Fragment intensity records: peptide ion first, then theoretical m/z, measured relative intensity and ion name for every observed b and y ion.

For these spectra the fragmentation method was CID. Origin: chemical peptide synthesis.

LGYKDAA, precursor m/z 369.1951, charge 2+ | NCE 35
161.092 | 0.020 y2
171.113 | 0.380 b2
284.142 | 0.040 y5^2
289.153 | 0.080 b5^2
312.653 | 0.080 y6^2
324.671 | 0.100 b6^2
334.176 | 0.130 b3
404.214 | 0.150 y4
462.271 | 0.010 b4
567.277 | 1.000 y5
577.298 | 0.070 b5
624.299 | 0.900 y6
648.335 | 0.390 b6

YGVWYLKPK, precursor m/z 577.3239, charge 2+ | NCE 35
221.092 | 0.220 b2
244.166 | 0.220 y2
320.160 | 0.150 b3
372.261 | 0.210 y3
417.747 | 0.090 y6^2
467.281 | 0.190 y7^2
485.345 | 0.270 y4
495.792 | 0.210 y8^2
506.240 | 0.160 b4
648.408 | 0.670 y5
669.303 | 0.110 b5
782.387 | 0.250 b6
834.487 | 1.000 y6
910.482 | 0.110 b7
933.556 | 0.080 y7
990.577 | 0.070 y8
1007.535 | 0.020 b8

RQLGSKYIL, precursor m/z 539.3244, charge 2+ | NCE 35
245.186 | 0.085 y2
285.167 | 0.043 b2
335.703 | 0.011 b6^2
398.251 | 0.096 b3
408.249 | 0.691 y3
417.235 | 0.362 b7^2
455.272 | 0.064 b4
473.777 | 1.000 b8^2
542.305 | 0.074 b5
670.399 | 0.426 b6
680.398 | 0.011 y6
833.463 | 0.245 b7

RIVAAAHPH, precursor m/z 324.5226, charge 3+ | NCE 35
156.077 | 0.345 y1
185.134 | 0.033 b3^2
195.598 | 0.589 y3^2
220.653 | 0.067 b4^2
231.116 | 0.378 y4^2
253.130 | 1.000 y2
256.171 | 0.144 b5^2
266.635 | 0.311 y5^2
270.192 | 0.122 b2
291.690 | 0.133 b6^2
302.154 | 0.100 y6^2
351.688 | 0.089 y7^2
360.219 | 0.744 b7^2
369.261 | 0.289 b3
390.188 | 0.200 y3
408.746 | 0.056 b8^2
440.298 | 0.489 b4
461.226 | 0.422 y4
511.335 | 0.734 b5
532.263 | 0.322 y5
582.372 | 0.689 b6
603.300 | 0.022 y6
719.431 | 0.011 b7

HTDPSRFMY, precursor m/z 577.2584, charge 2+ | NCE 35
182.081 | 0.020 y1
239.114 | 0.180 b2
313.122 | 0.010 y2
347.667 | 0.010 b6^2
354.141 | 0.290 b3
400.692 | 0.020 y6^2
421.201 | 0.030 b7^2
486.721 | 0.310 b8^2
538.226 | 0.020 b5
694.327 | 0.020 b6
703.323 | 0.010 y5
800.376 | 1.000 y6
915.403 | 0.380 y7
972.436 | 0.030 b8
1016.451 | 0.180 y8

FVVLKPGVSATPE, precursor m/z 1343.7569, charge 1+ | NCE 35
459.297 | 0.030 b4
587.392 | 0.040 b5
684.444 | 0.030 b6
741.466 | 0.030 b7
757.373 | 0.840 y8
840.534 | 0.210 b8
885.468 | 0.190 y9
927.566 | 0.090 b9
998.552 | 0.320 y10
1097.620 | 0.100 y11
1099.651 | 1.000 b11
1196.688 | 0.060 y12

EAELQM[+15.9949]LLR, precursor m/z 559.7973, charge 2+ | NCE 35
175.119 | 0.350 y1
201.087 | 0.030 b2
288.203 | 0.430 y2
330.130 | 0.110 b3
338.694 | 0.060 y5^2
395.236 | 0.250 y6^2
401.287 | 0.360 y3
443.214 | 0.050 b4
459.758 | 0.230 y7^2
495.276 | 0.040 y8^2
548.323 | 0.810 y4
571.272 | 0.030 b5
676.381 | 1.000 y5
718.308 | 0.030 b6
789.465 | 0.290 y6
831.392 | 0.080 b7
918.508 | 0.140 y7
944.476 | 0.170 b8

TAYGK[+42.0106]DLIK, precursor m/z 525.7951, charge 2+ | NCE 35
173.092 | 0.100 b2
260.197 | 0.020 y2
336.155 | 0.060 b3
373.281 | 0.020 y3
393.177 | 0.010 b4
439.753 | 1.000 y7^2
475.271 | 0.040 y8^2
488.308 | 0.040 y4
563.282 | 0.020 b5
658.413 | 0.040 y5
678.309 | 0.020 b6
715.435 | 0.330 y6
791.393 | 0.030 b7
878.498 | 0.700 y7
904.477 | 0.080 b8

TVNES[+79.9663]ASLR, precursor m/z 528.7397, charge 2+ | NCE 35
175.119 | 0.070 y1
201.123 | 0.250 b2
288.203 | 0.050 y2
315.166 | 0.040 b3
371.660 | 0.020 y6^2
375.235 | 0.100 y3
428.682 | 0.600 y7^2
444.209 | 0.070 b4
446.272 | 0.070 y4
478.216 | 0.090 y8^2
613.271 | 0.160 y5
742.313 | 0.090 y6
769.276 | 0.020 b7
856.356 | 1.000 y7
882.360 | 0.030 b8

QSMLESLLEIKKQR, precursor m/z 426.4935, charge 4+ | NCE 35
175.119 | 0.014 y1
216.098 | 0.014 b2
305.531 | 0.113 y7^3
336.729 | 0.085 y5^2
343.226 | 0.113 y8^3
347.138 | 0.042 b3
372.236 | 0.493 y9^3
401.251 | 0.225 y6^2
415.250 | 0.099 y10^3
452.945 | 0.169 y11^3
457.793 | 0.958 y7^2
460.222 | 0.127 b4
496.625 | 0.070 y12^3
514.335 | 0.296 y8^2
525.636 | 0.056 y13^3
557.851 | 1.000 y9^2
559.367 | 0.183 y4
589.265 | 0.056 b5
622.372 | 0.155 y10^2
676.297 | 0.056 b6
678.914 | 0.028 y11^2